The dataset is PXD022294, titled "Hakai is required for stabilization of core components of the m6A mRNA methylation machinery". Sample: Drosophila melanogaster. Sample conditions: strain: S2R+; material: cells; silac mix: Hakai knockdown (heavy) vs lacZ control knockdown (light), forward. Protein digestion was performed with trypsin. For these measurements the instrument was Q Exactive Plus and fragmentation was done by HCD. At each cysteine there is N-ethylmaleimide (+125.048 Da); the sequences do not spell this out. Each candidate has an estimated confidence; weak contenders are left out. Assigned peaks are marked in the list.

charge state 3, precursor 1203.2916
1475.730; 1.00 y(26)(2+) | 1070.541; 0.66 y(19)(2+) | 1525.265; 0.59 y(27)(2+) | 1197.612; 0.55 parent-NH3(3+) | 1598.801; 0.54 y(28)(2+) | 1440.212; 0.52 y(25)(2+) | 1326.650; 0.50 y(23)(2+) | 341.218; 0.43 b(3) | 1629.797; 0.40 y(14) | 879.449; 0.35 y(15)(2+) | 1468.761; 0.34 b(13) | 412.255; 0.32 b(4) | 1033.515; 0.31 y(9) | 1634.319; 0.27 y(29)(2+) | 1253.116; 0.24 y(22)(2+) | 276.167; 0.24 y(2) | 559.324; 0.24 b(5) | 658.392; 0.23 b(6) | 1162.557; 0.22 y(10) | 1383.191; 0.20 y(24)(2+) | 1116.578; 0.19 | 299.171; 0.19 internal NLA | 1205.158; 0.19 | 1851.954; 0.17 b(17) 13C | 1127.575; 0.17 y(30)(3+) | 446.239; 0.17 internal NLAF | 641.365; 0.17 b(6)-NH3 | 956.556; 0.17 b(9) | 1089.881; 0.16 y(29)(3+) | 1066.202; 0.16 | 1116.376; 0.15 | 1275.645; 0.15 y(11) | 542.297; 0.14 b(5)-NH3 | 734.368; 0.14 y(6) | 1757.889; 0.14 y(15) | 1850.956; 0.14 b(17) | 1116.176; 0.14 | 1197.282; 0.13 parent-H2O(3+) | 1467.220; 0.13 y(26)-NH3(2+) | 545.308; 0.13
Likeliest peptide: LNLAFVANLFNNHPGLDKPEQIEGLESIEETR
Certainty: 99%
Modifications: none
Chemical formula: C160H251N43O52
Monoisotopic mass: 3606.8318 Da
Mass error: +5.9 ppm
Cleavages seen: 17 of 31
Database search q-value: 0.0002